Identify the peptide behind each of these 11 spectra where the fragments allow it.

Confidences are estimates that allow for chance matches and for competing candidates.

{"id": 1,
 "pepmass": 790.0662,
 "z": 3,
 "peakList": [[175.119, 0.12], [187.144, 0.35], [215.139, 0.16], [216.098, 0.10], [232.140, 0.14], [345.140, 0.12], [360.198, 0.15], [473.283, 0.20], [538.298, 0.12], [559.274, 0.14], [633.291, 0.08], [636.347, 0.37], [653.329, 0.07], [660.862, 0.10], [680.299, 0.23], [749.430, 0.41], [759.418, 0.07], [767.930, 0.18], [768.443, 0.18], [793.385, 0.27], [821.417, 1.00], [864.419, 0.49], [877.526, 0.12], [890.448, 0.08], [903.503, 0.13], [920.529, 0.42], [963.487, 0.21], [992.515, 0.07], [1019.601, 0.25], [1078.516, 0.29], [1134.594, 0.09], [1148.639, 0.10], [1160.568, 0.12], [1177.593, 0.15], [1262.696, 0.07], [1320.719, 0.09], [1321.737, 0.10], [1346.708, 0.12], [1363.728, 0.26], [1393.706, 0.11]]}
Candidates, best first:
1. HVAEADIAVDLGGAK(succ)PADSYLR | 0.30
2. other | 0.70
Peak annotations:
175.119 → y1
538.298 → y4
653.329 → y5
821.417 → y7
1177.593 → y10
1134.594 → b11
1160.568 → y10-NH3

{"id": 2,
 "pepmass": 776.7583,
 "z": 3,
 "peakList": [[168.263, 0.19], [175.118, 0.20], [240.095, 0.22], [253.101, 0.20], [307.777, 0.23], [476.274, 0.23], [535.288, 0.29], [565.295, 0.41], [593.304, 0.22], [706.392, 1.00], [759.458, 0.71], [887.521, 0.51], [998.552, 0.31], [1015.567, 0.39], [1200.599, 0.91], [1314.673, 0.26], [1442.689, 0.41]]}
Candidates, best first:
1. DLVH(cam)AIPYYAIQQGLLTVEK | 0.25
2. D(cam)LVHAIPYYAIQQGLLTVEK | 0.10
3. other | 0.65
Peak annotations for the first candidate:
476.274 → y4
759.458 → y7
887.521 → y8
1015.567 → y9
593.304 → b5
706.392 → b6
565.295 → b9 2+
1200.599 → b10
998.552 → y9-NH3

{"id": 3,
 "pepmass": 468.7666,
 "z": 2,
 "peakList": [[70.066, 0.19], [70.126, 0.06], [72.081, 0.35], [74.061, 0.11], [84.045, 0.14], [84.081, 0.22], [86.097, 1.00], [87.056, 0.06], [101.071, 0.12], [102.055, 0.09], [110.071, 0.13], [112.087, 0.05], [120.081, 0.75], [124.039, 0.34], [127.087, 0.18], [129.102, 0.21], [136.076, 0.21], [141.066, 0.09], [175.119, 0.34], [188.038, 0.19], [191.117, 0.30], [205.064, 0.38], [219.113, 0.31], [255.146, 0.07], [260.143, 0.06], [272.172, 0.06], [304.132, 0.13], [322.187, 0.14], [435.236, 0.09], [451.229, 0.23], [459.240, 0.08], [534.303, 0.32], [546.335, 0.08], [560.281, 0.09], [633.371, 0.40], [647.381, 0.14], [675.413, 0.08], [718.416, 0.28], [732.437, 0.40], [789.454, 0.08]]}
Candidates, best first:
1. FAATLK(carb)SR | 0.85
2. other | 0.15
Chemical formula: C41H69N13O12; Theoretical neutral mass: 935.5189 Da; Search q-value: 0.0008; Residues the ladder does not order: L5-S7
Peak annotations:
175.119 → y1
546.335 → y4
647.381 → y5
718.416 → y6
789.454 → y7
219.113 → b2
191.117 → a2
74.061 → imm T
86.097 → imm L/I
112.087 → imm R-NH3
120.081 → imm F

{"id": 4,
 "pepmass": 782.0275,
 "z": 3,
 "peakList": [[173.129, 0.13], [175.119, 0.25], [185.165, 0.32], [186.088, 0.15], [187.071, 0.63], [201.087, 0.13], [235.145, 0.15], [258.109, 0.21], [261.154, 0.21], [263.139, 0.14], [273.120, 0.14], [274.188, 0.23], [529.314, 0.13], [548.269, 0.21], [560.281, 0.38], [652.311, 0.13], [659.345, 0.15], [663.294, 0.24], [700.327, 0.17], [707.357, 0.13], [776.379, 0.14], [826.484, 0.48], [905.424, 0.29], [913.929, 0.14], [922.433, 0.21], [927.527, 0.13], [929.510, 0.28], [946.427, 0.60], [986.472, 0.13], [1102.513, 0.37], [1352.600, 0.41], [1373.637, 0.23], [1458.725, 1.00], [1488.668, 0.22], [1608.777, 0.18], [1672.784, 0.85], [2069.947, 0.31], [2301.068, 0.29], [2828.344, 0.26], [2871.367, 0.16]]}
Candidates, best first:
1. DAADQK(carb)ALDHAM(ox)IELDGTENK | 0.90
Chemical formula: C95H154N28O39S; Theoretical neutral mass: 2343.0649 Da; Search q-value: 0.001; Residues the ladder does not order: D1-A2, A7-L8, H10-I13, G17-E19, N20-K21
Peak annotations:
261.154 → y2
548.269 → y5
663.294 → y6
776.379 → y7
905.424 → y8
1373.637 → y12
1488.668 → y13
1672.784 → y15
922.433 → y16 2+
986.472 → y17 2+
187.071 → b2
258.109 → b3
1608.777 → y15-CH4SO
913.929 → y16-NH3 2+
2069.947 → y18-NH3

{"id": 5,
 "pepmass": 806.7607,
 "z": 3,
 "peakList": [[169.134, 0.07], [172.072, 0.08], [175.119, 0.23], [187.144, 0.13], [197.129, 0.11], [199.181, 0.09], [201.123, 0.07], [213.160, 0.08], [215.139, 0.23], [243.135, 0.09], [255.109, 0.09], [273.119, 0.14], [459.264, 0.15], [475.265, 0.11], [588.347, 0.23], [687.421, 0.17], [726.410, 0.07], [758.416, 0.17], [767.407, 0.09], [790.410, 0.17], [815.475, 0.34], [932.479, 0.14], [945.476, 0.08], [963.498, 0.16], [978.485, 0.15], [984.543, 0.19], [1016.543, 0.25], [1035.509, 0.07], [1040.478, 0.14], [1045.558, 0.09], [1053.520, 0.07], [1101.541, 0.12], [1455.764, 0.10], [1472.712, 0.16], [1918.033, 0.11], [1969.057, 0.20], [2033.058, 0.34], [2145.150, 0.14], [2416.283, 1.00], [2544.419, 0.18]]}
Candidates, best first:
1. ELIEGNH(cam)IPDDVTIQVLTQAR | 0.25
2. ELIE(cam)GNHIPDDVTIQVLTQAR | 0.10
3. other | 0.65
Peak annotations for the first candidate:
175.119 → y1
475.265 → y4
588.347 → y5
687.421 → y6
815.475 → y7
1455.764 → y13
243.135 → b2
963.498 → b8
945.476 → b8-H2O
1472.712 → b13-H2O
215.139 → a2

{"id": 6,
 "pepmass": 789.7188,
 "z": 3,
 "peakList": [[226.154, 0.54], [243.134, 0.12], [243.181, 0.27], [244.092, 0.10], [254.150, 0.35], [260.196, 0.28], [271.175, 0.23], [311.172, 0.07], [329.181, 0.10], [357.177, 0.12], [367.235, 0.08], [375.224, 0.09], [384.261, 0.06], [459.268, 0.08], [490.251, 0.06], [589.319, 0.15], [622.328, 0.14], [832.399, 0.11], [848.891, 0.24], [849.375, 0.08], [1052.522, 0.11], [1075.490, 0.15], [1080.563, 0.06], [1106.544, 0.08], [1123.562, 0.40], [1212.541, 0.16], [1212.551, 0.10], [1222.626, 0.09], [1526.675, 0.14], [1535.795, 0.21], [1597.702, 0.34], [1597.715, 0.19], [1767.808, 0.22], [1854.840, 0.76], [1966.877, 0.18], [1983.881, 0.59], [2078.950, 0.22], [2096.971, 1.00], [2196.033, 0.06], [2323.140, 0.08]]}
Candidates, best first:
1. K(carb)VLESAVANAEHNEGADVDDLK | 0.80
2. (carb)-KVLESAVANAEHNEGADVDDLK | 0.10
Peak annotations for the first candidate:
260.196 → y2
375.224 → y3
490.251 → y4
589.319 → y5
832.399 → y8
1075.490 → y10
1212.551 → y11
1526.675 → y14
1597.715 → y15
848.891 → y16 2+
1767.808 → y17
1854.840 → y18
1983.881 → y19
2096.971 → y20
2196.033 → y21
271.175 → b2
384.261 → b3
1966.877 → y19-NH3
2078.950 → y20-H2O
254.150 → b2-NH3
367.235 → b3-NH3
243.181 → a2
243.134 → internal LE
244.092 → internal NE
329.181 → internal SAVA

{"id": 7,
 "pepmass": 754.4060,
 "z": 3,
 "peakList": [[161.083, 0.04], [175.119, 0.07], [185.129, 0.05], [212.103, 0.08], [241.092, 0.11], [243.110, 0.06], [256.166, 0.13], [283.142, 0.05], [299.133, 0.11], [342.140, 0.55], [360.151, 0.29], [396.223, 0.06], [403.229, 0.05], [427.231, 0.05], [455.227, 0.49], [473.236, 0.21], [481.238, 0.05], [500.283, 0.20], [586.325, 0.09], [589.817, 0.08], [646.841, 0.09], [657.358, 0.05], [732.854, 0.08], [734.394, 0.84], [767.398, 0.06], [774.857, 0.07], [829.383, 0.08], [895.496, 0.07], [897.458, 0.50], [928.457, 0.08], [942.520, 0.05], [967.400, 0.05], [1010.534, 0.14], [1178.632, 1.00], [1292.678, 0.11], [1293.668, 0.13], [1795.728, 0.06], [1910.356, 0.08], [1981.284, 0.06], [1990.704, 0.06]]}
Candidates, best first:
1. (carb)-SQTLIAALQNPALYPHPVER | 0.90
Chemical formula: C101H161N29O30; Theoretical neutral mass: 2260.1964 Da; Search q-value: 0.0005; Residues the ladder does not order: S1-T3, A7-Q9, P11-A12, P15-H16, V18-E19
Peak annotations:
175.119 → y1
403.229 → y3
500.283 → y4
734.394 → y6
897.458 → y7
1010.534 → y8
1178.632 → y10
589.817 → y10 2+
1292.678 → y11
646.841 → y11 2+
360.151 → b3
473.236 → b4
586.325 → b5
657.358 → b6
942.520 → y17-H2O 2+
241.092 → b2-H2O
342.140 → b3-H2O
455.227 → b4-H2O
185.129 → internal IA
212.103 → internal NP
243.110 → internal QN
256.166 → internal IAA
283.142 → internal NPA
396.223 → internal NPAL
427.231 → internal ALQN

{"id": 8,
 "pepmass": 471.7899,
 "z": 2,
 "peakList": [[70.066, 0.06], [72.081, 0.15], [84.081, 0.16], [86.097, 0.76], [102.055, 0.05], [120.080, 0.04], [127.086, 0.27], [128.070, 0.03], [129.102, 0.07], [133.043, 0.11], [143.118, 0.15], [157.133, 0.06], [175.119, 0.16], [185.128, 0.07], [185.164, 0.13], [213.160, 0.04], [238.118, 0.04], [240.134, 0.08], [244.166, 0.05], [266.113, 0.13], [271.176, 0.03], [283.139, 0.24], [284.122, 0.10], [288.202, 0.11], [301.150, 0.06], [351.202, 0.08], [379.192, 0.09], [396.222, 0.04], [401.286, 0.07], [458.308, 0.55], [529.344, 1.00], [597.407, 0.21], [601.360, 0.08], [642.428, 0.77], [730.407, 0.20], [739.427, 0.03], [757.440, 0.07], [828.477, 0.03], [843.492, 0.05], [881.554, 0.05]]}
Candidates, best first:
1. EK(carb)IAGLLR | 0.85
2. other | 0.15
Chemical formula: C41H75N13O12; Theoretical neutral mass: 941.5658 Da; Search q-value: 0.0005; Residues the ladder does not order: E1-K2
Peak annotations:
175.119 → y1
288.202 → y2
401.286 → y3
458.308 → y4
529.344 → y5
642.428 → y6
301.150 → b2
271.176 → y2-NH3
283.139 → b2-H2O
284.122 → b2-NH3
396.222 → b3-H2O
102.055 → a1
157.133 → internal IA-CO
185.128 → internal IA
86.097 → imm L/I

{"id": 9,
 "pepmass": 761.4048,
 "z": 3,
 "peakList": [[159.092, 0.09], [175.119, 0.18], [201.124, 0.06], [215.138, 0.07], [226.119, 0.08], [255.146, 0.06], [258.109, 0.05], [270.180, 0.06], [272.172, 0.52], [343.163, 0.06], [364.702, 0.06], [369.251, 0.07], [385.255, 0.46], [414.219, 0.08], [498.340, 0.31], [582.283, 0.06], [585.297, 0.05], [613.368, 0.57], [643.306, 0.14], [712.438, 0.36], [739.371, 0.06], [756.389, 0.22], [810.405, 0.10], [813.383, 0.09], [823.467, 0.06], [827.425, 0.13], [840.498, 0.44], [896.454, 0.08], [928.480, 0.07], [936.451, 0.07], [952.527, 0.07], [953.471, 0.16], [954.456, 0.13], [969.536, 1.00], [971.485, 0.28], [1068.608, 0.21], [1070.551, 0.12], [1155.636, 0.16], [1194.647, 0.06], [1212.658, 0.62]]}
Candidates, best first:
1. IEK(carb)NDLASGVGSVEQVDILPR | 0.55
2. (carb)-IEKNDLASGVGSVEQVDILPR | 0.30
Peak annotations for the first candidate:
175.119 → y1
272.172 → y2
385.255 → y3
498.340 → y4
613.368 → y5
712.438 → y6
840.498 → y7
969.536 → y8
1068.608 → y9
1155.636 → y10
1212.658 → y11
643.306 → b5
756.389 → b6
827.425 → b7
414.219 → b7 2+
971.485 → b9
1070.551 → b10
255.146 → y2-NH3
823.467 → y7-NH3
1194.647 → y11-H2O
739.371 → b6-NH3
810.405 → b7-NH3
896.454 → b8-H2O
953.471 → b9-H2O
954.456 → b9-NH3
215.138 → a2
258.109 → internal EQ
343.163 → internal NDL

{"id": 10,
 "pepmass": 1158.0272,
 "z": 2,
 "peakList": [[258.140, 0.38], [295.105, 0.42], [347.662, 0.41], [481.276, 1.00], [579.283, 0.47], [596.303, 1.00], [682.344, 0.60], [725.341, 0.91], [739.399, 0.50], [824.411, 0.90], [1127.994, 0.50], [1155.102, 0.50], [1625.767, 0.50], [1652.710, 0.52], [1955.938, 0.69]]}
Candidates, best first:
1. TSQNSELNNM(ox)QDLVEDYK(carb)K | 0.35
2. TSQNSELNNM(ox)QDLVEDYKK(carb) | 0.05
3. other | 0.60
Peak annotations for the first candidate:
481.276 → y3
596.303 → y4
725.341 → y5
824.411 → y6
579.283 → y4-NH3

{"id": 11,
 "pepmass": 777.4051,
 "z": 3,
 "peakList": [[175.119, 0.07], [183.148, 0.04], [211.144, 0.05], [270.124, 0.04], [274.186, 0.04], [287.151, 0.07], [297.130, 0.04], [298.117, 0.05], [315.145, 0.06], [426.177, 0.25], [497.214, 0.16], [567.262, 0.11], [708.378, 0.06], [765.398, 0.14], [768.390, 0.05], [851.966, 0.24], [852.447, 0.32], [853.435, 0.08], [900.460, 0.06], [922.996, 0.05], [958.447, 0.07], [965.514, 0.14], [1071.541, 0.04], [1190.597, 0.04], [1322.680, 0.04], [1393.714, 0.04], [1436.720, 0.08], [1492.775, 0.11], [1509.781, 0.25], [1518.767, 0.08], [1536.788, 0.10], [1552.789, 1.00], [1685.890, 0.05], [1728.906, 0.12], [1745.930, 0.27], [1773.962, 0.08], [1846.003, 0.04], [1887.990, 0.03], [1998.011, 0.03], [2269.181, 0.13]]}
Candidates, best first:
1. QWQAAPIVNGEK(carb)LSGPAHEVR | 0.85
2. other | 0.15
Chemical formula: C102H160N32O31; Theoretical neutral mass: 2329.1927 Da; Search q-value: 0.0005; Residues the ladder does not order: Q1-W2, P6-I7, G10-K12, L13-S14, P16-E19
Peak annotations:
175.119 → y1
274.186 → y2
708.378 → y6
765.398 → y7
965.514 → y9
1322.680 → y12
1436.720 → y13
768.390 → y14 2+
1745.930 → y16
1887.990 → y18
315.145 → b2
1518.767 → y14-NH3
1728.906 → y16-NH3
297.130 → b2-H2O
298.117 → b2-NH3
426.177 → b3-NH3
497.214 → b4-NH3
567.262 → b5-H2O
287.151 → a2
183.148 → internal PI-CO
211.144 → internal PI

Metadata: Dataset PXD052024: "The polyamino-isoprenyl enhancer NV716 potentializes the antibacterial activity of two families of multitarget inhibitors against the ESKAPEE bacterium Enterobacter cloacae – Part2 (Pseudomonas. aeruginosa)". Taxon: Pseudomonas aeruginosa BWHPSA046. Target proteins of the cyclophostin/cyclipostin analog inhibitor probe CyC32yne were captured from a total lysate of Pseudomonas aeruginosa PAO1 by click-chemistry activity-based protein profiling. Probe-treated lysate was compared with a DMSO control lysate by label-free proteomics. Digestion was done with trypsin. Note that the instrument was Q Exactive Plus. Fragment m/z values are singly charged equivalents where a charge could be assigned, and as recorded otherwise.